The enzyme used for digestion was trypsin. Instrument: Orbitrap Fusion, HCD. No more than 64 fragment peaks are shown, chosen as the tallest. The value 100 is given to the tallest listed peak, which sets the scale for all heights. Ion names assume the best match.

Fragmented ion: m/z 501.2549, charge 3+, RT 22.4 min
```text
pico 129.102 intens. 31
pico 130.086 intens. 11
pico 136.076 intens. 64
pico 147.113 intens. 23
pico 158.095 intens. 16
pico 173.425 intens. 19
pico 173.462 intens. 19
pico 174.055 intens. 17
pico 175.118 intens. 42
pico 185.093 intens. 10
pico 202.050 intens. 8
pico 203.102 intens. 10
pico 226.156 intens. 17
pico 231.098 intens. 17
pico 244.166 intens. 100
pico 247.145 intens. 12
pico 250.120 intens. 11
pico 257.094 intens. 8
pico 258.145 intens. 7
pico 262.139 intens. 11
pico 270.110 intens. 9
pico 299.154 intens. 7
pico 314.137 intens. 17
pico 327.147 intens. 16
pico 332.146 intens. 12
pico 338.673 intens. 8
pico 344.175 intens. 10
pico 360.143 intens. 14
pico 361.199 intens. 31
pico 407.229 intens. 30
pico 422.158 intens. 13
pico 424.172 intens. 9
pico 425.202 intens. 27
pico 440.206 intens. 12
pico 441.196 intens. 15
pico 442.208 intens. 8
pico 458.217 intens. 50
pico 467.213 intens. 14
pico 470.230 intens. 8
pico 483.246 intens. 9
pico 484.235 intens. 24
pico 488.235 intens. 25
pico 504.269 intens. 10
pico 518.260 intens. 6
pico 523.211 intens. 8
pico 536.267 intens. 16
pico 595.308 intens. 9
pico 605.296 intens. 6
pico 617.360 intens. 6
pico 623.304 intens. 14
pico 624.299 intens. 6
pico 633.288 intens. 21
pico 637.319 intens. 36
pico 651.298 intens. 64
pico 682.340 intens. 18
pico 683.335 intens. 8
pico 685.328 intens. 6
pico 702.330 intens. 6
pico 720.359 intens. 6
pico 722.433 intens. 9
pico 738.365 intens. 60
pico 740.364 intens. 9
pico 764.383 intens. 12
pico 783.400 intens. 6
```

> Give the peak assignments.
y1 +K = 147.113, y2 +P = 244.166, y3 +Y = 407.229, y4 +E = 536.267, y5 +T = 637.319, y6 +T = 738.365, b4 = 488.235, b5 +Y = 651.298, b6 +I = 764.383, y1-H2O = 129.102, y1-NH3 = 130.086, y2-H2O = 226.156, y4-H2O = 518.260, y6-H2O = 720.359, b5-H2O = 633.288, a5 = 623.304, internal TT-H2O = 185.093, internal TT = 203.102, internal TE = 231.098, internal TTE-H2O = 314.137, internal TTE = 332.146, internal TEE = 360.143, internal EEY = 422.158, imm Y = 136.076

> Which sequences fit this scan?
KTEEYITTEYPK
Probability: 99%

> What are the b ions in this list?
b4, b5 and b6.

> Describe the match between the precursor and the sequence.
Referenced to the computed m/z of 501.2522, the error is +5.4 ppm.

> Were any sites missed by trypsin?
Yes, 1: after K1.

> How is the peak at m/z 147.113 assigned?
It is y1 at m/z 147.113: the last residue (K), charge 1+.